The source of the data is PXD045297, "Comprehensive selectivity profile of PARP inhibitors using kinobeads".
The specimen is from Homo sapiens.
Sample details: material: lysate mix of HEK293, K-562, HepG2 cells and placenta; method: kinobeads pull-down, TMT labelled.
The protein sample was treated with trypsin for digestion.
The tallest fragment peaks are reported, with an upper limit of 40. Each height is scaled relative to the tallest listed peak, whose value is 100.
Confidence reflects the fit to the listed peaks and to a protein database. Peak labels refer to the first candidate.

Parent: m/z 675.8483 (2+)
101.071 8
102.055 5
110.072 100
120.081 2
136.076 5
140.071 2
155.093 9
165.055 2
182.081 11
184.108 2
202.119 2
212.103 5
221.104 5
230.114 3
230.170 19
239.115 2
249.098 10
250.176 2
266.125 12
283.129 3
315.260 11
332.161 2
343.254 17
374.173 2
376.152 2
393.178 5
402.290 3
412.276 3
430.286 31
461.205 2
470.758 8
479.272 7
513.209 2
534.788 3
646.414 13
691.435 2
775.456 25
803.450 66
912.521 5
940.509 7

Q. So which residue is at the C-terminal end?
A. It is tyrosine (Y).

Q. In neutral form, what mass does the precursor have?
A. 1349.682 Da [(m/z − 1.00728) × 2].

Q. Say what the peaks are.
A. y1 182.081 | y2 283.129 | y7^2 461.205 | b1 343.254 | b2 430.286 | b5 803.450 | b6 940.509 | b6^2 470.758 | b7^2 534.788 | y3-H2O 393.178 | b2-H2O 412.276 | a1 315.260 | a2 402.290 | a5 775.456 | int(QT-CO) 202.119 | int(QT-H2O) 212.103 | int(QT) 230.114 | int(HQ) 266.125 | int(SPF) 332.161 | int(PFE) 374.173 | imm Q 101.071 | imm E 102.055 | imm H 110.072 | imm F 120.081 | imm Y 136.076 | tag ion 230.170

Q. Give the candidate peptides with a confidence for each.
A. [TMT6plex]-ISPFEHQTY (prob. 99%)